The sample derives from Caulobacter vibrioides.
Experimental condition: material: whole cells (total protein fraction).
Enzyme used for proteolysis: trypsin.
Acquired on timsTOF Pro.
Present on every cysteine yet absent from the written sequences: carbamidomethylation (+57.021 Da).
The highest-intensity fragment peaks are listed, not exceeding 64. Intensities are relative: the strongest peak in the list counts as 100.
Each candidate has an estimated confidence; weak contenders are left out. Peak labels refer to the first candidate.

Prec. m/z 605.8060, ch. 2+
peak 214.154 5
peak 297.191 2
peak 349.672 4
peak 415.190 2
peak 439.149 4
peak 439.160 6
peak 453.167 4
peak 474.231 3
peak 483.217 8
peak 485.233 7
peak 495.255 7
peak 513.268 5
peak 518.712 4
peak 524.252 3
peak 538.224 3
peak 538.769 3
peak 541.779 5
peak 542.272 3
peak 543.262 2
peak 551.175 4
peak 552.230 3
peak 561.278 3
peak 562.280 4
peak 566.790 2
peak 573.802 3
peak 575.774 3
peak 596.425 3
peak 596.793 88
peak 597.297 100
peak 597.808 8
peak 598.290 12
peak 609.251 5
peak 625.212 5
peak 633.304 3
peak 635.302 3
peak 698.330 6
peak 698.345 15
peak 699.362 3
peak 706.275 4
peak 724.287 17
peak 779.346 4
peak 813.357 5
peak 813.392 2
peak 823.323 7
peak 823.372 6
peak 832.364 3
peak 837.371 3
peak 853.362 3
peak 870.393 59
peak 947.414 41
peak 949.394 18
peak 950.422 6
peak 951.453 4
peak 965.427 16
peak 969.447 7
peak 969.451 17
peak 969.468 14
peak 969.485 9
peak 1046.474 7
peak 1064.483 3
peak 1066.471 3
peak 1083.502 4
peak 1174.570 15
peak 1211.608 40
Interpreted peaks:
561.278 → y5
698.345 → y6
349.672 → y6++
870.393 → y8
969.468 → y9
485.233 → y9++
541.779 → y10++
513.268 → b5
965.427 → b9
483.217 → b9++
1064.483 → b10
853.362 → y8-NH3
951.453 → y9-H2O
495.255 → b5-H2O
633.304 → b6-NH3
947.414 → b9-H2O
1046.474 → b10-H2O
214.154 → a2
596.793 → precursor-H2O++
597.297 → precursor-NH3++
453.167 → DHEA internal
Possible peptides: {"QIVGDHEADVK": 0.99}
Mods: none | Formula: C51H83N15O19 | Monoisotopic mass: 1209.5990 Da | Error: -1.3 ppm | Share of listed intensity explained: 60% | Bond coverage: 7 of 10 | Protein: Transcription elongation factor GreA (greA, Q9A4I3) | Residues: 105-115 | Protein's organism: Caulobacter vibrioides | Neutral mass: 1209.597 Da | Specificity: one end was not made by the enzyme